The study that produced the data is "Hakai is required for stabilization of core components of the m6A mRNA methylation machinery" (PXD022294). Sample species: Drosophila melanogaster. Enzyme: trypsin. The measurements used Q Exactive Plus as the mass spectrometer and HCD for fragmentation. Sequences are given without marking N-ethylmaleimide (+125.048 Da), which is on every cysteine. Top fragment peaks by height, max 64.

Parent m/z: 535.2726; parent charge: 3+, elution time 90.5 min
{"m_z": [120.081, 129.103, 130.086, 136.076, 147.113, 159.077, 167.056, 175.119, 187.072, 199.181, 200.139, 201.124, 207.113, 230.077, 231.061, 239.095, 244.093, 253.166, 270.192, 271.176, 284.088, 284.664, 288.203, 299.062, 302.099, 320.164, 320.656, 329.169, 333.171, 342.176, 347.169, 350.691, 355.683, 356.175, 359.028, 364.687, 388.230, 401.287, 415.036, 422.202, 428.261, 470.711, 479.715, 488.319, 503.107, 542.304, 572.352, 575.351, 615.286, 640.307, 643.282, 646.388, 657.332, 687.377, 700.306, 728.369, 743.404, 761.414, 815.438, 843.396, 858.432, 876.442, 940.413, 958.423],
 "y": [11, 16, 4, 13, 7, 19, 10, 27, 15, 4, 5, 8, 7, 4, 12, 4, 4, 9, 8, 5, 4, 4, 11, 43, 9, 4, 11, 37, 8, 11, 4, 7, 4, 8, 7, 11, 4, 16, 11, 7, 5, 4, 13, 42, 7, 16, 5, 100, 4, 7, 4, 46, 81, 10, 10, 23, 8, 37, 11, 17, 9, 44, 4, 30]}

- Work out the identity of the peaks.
  internal GT 159.077, y_1 175.119, internal DA 187.072, internal SL 201.124, internal ND 230.077, internal DD 231.061, b_2-NH3 253.166, b_2 270.192, y_2-NH3 271.176, y_2 288.203, internal DAD 302.099, b_6-H2O^2+ 320.164, b_6-NH3^2+ 320.656, b_6^2+ 329.169, b_7-H2O^2+ 355.683, b_7-NH3^2+ 356.175, b_7^2+ 364.687, y_3 401.287, b_8^2+ 422.202, b_4 428.261, b_9-H2O^2+ 470.711, b_9^2+ 479.715, y_4 488.319, b_5 542.304, y_5 575.351, b_6-NH3 640.307, y_6 646.388, b_6 657.332, b_7 728.369, y_7-H2O 743.404, y_7 761.414, b_8 843.396, y_8-H2O 858.432, y_8 876.442, b_9-H2O 940.413, b_9 958.423

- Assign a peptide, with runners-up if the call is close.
  #1 LRGTNDADDASSLLR, 0.99

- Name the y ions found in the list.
  y1, y2, y3, y4, y5, y6, y7 and y8.

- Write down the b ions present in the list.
  b2, b4, b5, b6, b7, b8 and b9.

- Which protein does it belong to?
  Nucleoporin Nup188 (Nup188, A0A0B4K859), residues 323 to 337; it is shared, with other genes numbering 1.

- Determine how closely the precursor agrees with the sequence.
  Referenced to the computed m/z of 535.2727, the error is -0.1 ppm.